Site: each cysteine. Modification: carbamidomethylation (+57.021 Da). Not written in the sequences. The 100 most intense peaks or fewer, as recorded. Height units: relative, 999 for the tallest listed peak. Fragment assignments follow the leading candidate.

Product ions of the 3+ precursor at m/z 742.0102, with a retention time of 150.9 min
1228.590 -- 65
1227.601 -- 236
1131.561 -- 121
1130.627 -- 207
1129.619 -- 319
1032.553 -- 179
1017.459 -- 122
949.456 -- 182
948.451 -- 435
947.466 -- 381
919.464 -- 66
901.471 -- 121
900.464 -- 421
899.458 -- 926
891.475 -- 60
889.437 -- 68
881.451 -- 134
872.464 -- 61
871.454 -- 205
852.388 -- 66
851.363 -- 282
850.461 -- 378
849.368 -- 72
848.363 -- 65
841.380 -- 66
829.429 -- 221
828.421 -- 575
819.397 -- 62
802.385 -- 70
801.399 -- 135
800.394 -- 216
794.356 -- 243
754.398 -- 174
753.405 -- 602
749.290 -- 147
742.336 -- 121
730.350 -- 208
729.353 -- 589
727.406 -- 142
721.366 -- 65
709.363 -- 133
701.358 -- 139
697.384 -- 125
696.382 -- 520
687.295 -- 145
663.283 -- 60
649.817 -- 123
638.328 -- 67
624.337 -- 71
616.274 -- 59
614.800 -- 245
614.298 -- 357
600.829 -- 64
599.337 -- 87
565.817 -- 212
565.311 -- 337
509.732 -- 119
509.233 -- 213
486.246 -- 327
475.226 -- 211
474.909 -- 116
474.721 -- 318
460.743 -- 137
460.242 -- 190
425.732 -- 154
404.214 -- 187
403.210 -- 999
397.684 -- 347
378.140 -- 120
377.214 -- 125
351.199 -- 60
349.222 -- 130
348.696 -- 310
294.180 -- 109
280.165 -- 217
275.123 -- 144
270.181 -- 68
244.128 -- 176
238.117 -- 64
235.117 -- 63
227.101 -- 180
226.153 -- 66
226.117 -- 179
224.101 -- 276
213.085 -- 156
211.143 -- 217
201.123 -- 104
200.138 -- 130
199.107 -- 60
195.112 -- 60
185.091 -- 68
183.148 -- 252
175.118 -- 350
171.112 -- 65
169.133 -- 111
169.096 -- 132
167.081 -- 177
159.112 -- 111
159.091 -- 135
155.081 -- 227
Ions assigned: y1 +R 175.118, y3 +PM 403.210, y6 +PLT[+79.9663] 794.356, y6^2 397.684, y8^2 +PG 474.721, y11^2 +PIS[+79.9663] 663.283, b2 +KD 244.128, b5 +EWG 616.274, b6 +L 729.353, b7 +V 828.421, b8 +A 899.458, y4-H3PO4 486.246, y6-H3PO4 696.382, y6-H3PO4^2 348.696, y7-H3PO4 753.405, y8-H3PO4 850.461, y8-H3PO4^2 425.732, y9-H3PO4 1017.459, y9-H3PO4^2 509.233, y11-H3PO4 1227.601, y11-H3PO4^2 614.298, y12-H3PO4^2 649.817, b2-H2O 226.117, b2-NH3 227.101, b8-H2O 881.451, a6 701.358, PG internal 155.081, AP internal 169.096, GL internal 171.112, PI-CO internal 183.148, PI internal 211.143, GLV internal 270.181, PIS[+79.9663] internal 378.140, imm W 159.091, y3 13C 404.214, y8^2 13C 475.226, y9-H3PO4^2 13C 509.732, y11-H3PO4^2 13C 614.800, y6-H3PO4 13C 697.384, b6 13C 730.350, b7 13C 829.429, b8 13C 900.464, b8 13C2 901.471
Best candidate: KDEWGLVAPIS[+79.9663]PGPLT[+79.9663]PMR
Posterior probability: 90%
PTMs: phosphorylation on S11 and phosphorylation on T16 | Elemental formula: C94H152N24O32P2S | Theoretical neutral mass: 2223.0200 Da | Bonds covered: 9 of 18 | Observed mass: 2223.009 Da

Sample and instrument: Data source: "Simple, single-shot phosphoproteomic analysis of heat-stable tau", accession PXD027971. The study's record names Macaca mulatta and Rattus norvegicus. Recorded for this sample: material: dorsolateral prefrontal cortex; time: 25.3 years of age; age group: aged; extract: heat-stable fraction, TiO2 phosphopeptide enrichment. Digested with trypsin. Spectrometer: Q Exactive.